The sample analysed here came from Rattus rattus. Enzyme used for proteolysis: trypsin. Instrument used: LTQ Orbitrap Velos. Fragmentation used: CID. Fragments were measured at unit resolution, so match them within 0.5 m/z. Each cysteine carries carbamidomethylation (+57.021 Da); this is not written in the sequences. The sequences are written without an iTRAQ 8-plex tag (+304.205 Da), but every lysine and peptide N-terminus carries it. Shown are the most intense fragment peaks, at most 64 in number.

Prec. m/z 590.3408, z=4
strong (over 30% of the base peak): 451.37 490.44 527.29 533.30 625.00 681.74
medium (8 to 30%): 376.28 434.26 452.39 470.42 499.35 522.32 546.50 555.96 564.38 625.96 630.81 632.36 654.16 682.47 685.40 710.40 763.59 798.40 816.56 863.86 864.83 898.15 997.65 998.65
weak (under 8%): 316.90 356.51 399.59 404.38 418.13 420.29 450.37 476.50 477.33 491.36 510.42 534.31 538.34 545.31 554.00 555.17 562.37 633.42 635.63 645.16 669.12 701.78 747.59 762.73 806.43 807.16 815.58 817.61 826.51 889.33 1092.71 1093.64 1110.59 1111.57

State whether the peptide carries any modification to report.
Yes. Modification(s): oxidation on M13.

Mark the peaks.
451.37: y(1) +K; 564.38: y(2) +I; 826.51: y(4) +DM(ox); 470.42: y(5)++ +L; 527.29: y(6)++ +I; 625.00: y(8)++ +PV; 681.74: y(9)++ +L; 863.86: y(12)++ +DSY; 434.26: b(1) +E; 533.30: b(2) +V; 632.36: b(3) +V; 499.35: b(6)++ +DSY; 1110.59: b(7) +L; 555.96: b(7)++; 654.16: b(9)++ +PV; 710.40: b(10)++ +I; 898.15: b(13)++ +LDM(ox); 452.39: y(1) M+1; 534.31: b(2) M+1; 633.42: b(3) M+1; 1111.57: b(7) M+1

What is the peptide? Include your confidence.
EVVDSYLPVILDM(ox)IK - 99%